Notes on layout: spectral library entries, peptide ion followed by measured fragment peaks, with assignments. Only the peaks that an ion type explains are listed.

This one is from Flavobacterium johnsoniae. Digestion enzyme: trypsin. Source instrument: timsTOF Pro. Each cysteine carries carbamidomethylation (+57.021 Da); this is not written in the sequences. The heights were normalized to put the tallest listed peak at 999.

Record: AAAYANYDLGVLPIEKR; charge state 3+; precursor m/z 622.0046
278.112 <266> [int(NY)] 303.215 <51> [y2] 432.258 <67> [y3] 448.222 <52> [b5]
464.178 <141> [int(ANYD)] 642.396 <902> [y5] 651.880 <146> [y11²⁺] 755.471 <283> [y6]
817.441 <54> [y14-NH3²⁺] 825.941 <256> [y14²⁺] 911.567 <346> [y8] 1024.654 <310> [y9]
1139.663 <92> [y10] 1416.783 <234> [y12] 1487.818 <999> [y13] 1721.921 <273> [y15]
Match probability: 99%

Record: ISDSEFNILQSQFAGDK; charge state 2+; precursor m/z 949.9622
316.149 <77> [b3] 319.158 <209> [y3] 390.197 <154> [y4] 532.223 <187> [b5]
665.317 <118> [y6] 752.356 <625> [y7] 793.345 <294> [b7] 880.421 <366> [y8]
889.386 <140> [b8-NH3] 906.420 <454> [b8] 993.495 <377> [y9] 1106.573 <165> [y10]
1129.536 <80> [b10-H2O] 1220.621 <999> [y11] 1367.708 <80> [y12]
Match probability: 99%